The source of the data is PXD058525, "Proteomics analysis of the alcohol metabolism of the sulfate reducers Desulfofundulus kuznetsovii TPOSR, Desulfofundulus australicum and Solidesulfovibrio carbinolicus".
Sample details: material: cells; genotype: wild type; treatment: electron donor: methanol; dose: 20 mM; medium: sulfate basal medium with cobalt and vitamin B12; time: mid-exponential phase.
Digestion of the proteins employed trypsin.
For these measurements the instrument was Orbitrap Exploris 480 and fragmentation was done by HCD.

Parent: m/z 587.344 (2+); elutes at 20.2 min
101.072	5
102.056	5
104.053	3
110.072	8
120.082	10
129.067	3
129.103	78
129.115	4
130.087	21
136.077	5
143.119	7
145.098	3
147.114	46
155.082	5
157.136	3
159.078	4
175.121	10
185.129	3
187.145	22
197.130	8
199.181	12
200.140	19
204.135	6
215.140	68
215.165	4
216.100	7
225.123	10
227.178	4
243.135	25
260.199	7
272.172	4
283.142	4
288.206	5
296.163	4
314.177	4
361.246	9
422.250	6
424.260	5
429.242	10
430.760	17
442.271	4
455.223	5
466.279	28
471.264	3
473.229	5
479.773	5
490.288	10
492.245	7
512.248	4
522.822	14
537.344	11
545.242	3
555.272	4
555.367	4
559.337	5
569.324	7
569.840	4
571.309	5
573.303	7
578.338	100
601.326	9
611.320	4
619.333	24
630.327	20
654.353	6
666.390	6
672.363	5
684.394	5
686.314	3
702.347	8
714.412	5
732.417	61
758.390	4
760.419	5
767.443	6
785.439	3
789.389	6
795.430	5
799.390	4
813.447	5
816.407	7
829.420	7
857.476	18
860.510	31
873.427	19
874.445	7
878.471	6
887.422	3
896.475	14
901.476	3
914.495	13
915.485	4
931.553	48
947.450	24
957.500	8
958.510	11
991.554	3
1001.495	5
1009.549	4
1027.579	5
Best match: ELAKLEETIK
Match probability: 0.99
Molecular formula: C52H92N12O18 | Share of listed intensity explained: 64% | Bond coverage: 9 of 9 | Protein: Peptidase M48 (C3Y92_07035, A0A4P6HPC3) | Location: 467-476 | Measured neutral mass: 1172.673 Da | Order not shown by the fragments: none
Marked peaks:
147.114,y1
260.199,y2
361.246,y3
490.288,y4
619.333,y5
732.417,y6
860.510,y7
430.760,y7 2+
931.553,y8
466.279,y8 2+
522.822,y9 2+
243.135,b2
314.177,b3
442.271,b4
684.394,b6
813.447,b7
914.495,b8
1027.579,b9
129.103,y1-H2O
130.087,y1-NH3
601.326,y5-H2O
714.412,y6-H2O
422.250,y7-NH3 2+
225.123,b2-H2O
296.163,b3-H2O
424.260,b4-H2O
537.344,b5-H2O
666.390,b6-H2O
795.430,b7-H2O
896.475,b8-H2O
1009.549,b9-H2O
102.056,a1
215.140,a2
578.338,parent-H2O 2+
157.136,int(LA-CO)
185.129,int(LA)
200.140,int(AK)
473.229,int(LEET)